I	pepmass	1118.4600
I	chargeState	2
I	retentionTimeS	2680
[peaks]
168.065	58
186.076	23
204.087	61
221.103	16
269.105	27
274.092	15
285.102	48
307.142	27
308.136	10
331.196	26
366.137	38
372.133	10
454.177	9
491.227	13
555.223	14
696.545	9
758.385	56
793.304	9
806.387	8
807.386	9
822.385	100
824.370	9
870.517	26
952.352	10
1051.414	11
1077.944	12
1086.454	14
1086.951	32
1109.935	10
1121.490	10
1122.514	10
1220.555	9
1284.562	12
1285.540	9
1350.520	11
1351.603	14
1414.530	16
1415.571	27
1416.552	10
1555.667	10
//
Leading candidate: M(+15.99)HSMNGFMYGNQPGLTM(+15.99)C(+57.02)K
Posterior probability: 0.85
Other candidates: nothing close
Modified residues: oxidation on M1, oxidation on M17 and carbamidomethylation on C18
Calculated monoisotopic mass: 2234.9040 Da
From protein: Ceruloplasmin (CP, P00450)
Species: Homo sapiens
Observed mass: 2234.905 Da
Ion assignments:
ion	m/z
y7	822.385
y7-CH4SO	758.385
b2	285.102
p-CH4SO^2 13C	1086.951
y2	307.142
b2-CH4SO	221.103
b12	1414.530
y4	555.223
y12-CH4SO	1351.603
p-CH4SO^2	1086.454
y4-CH4SO	491.227
y11	1284.562
b9-CH4SO	1051.414
b8	952.352
b3	372.133
y10	1121.490
b3-CH4SO	308.136
p-NH3^2	1109.935
y3	454.177

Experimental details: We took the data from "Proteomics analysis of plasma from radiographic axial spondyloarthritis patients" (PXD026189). The sample is from Homo sapiens. Experimental condition: material: depleted plasma; time: baseline; treatment: none (pre-treatment); clinical group: axial spondyloarthritis, non-responder. The peptides come from proteins digested with trypsin. Instrument: Q Exactive HF.